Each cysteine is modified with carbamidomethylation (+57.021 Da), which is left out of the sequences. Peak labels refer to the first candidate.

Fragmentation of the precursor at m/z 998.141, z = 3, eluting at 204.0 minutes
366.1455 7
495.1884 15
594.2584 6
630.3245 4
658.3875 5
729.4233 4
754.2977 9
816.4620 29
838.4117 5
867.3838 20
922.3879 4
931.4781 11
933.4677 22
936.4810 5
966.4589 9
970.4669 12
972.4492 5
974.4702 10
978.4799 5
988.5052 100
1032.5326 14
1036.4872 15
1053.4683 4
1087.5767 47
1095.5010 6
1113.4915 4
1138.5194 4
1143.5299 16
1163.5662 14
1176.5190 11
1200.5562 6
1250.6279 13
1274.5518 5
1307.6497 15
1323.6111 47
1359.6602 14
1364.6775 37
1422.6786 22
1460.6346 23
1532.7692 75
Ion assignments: y5+ = 658.3875, y6+ +A = 729.4233, y7+ +S = 816.4620, y8+ +D = 931.4781, y9+ +G = 988.5052, y10+ +V = 1087.5767, y11+ +Y = 1250.6279, y12+ +G = 1307.6497, y13+ +G = 1364.6775, y15+ +PA = 1532.7692, y22++ = 1143.5299, b2+ +FW(+31.99) = 366.1455, b3+ +E = 495.1884, b4+ +V = 594.2584, b12+ = 1460.6346
Likeliest peptide: FW(+31.99)EVISDEHGIDPAGGYVGDSALQLER
Assignment confidence: probable
Modified residues: dioxidation on W2; Chemical formula: C132H194N34O46; Calculated monoisotopic mass: 2991.3886 Da; Matched intensity: 59%; Bonds covered: 14 of 26; Taxon: Homo sapiens

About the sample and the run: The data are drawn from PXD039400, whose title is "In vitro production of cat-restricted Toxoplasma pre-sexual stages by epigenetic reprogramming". The study covers Homo sapiens and Toxoplasma gondii RH. Recorded for this sample: strain: RH AP2XII-1 mAID / AP2XI-2 mAID; material: infected human foreskin fibroblast cells; genotype: AP2XII-1 and AP2XI-2 conditional double knockdown (auxin-inducible degron); treatment: indole-3-acetic acid (AP2 depletion); time: 48 h; medium: DMEM with 10% fetal bovine serum. Enzyme used for proteolysis: trypsin. Spectra from Q Exactive HF.